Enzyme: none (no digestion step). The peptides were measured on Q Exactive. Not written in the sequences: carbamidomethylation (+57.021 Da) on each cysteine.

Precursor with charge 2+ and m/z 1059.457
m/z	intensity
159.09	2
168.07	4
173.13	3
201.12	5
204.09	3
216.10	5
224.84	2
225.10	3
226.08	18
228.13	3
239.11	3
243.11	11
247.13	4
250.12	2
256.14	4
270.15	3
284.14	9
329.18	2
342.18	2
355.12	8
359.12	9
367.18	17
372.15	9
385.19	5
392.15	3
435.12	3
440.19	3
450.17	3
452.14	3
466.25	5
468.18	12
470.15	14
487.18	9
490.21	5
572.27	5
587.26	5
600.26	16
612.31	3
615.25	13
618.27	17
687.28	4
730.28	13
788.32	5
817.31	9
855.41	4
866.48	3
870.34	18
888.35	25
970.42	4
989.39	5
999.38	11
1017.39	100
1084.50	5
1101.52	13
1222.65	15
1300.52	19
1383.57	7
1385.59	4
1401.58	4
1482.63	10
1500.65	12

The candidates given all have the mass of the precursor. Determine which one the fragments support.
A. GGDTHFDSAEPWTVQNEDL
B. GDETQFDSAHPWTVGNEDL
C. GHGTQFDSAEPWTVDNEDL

A, that is, GGDTHFDSAEPWTVQNEDL.

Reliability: high
Marked peaks: 247.13 y(2)+; 490.21 y(4)+; 618.27 y(5)+; 1101.52 y(9)+; 468.18 b(5)+; 615.25 b(6)+; 730.28 b(7)+; 817.31 b(8)+; 888.35 b(9)+; 1017.39 b(10)+; 1300.52 b(12)+; 1401.58 b(13)+; 1500.65 b(14)+; 600.26 y(5)-H2O+; 1084.50 y(9)-NH3+; 450.17 b(5)-H2O+; 870.34 b(9)-H2O+; 999.38 b(10)-H2O+; 1383.57 b(13)-H2O+; 1482.63 b(14)-H2O+; 440.19 a(5)+; 587.26 a(6)+; 989.39 a(10)+; 173.13 internal TV-CO; 201.12 internal TV; 228.13 internal VQ; 239.11 internal TH; 243.11 internal QN; 256.14 internal PW-CO; 284.14 internal PW; 329.18 internal TVQ; 342.18 internal VQN; 359.12 internal NED; 367.18 internal PWT-H2O; 372.15 internal QNE; 385.19 internal PWT; 487.18 internal QNED; 612.31 internal PWTVQ; 159.09 immonium W